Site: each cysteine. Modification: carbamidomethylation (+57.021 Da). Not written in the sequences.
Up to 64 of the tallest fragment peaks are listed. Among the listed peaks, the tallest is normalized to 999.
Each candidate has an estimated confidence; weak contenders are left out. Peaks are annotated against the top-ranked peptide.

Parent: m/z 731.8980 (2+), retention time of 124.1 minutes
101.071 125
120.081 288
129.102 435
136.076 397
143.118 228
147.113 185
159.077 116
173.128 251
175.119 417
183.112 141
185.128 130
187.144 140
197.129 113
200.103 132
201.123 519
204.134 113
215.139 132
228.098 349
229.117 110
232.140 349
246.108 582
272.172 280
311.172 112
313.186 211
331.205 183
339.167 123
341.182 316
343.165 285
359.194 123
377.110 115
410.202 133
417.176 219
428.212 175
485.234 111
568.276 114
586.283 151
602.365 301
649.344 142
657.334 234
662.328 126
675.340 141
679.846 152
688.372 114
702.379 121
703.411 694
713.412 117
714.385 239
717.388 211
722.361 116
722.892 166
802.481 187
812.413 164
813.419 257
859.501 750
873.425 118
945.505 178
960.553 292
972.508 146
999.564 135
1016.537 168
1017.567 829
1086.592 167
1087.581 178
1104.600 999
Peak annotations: y1 = 175.119, y2 = 232.140, y3 = 331.205, y6 = 602.365, y7 = 703.411, y8 = 802.481, y9 = 859.501, y10 = 960.553, y11 = 1017.567, y12 = 1104.600, y15²⁺ = 688.372, b3 = 246.108, b4 = 359.194, y11-H2O = 999.564, y12-H2O = 1086.592, y12-NH3 = 1087.581, b3-H2O = 228.098, b4-H2O = 341.182, b5-H2O = 428.212, b6-H2O = 485.234, b7-H2O = 586.283, precursor-H2O²⁺ = 722.892, internal GT = 159.077, internal LS-CO = 173.128, internal LS-H2O = 183.112, internal TL-CO = 187.144, internal TL-H2O = 197.129, internal LS = 201.123, internal TL = 215.139
Likeliest peptide: SGTLSGTGVTGTLVGR [almost certain]
Molecular formula: C60H107N19O23
Error: +1.9 ppm
Cleavages seen: 12 of 15
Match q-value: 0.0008
Measured neutral mass: 1461.781 Da
Peptide ends: one end was not made by the enzyme
Stretches of unproven order: G2-T3, G11-L13

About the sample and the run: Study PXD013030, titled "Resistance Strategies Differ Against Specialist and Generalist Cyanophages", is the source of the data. The sample: organism: Synechococcus; treatment: cyanophage infection. Proteins were digested with trypsin. The measurements used Q Exactive as the mass spectrometer and HCD for fragmentation.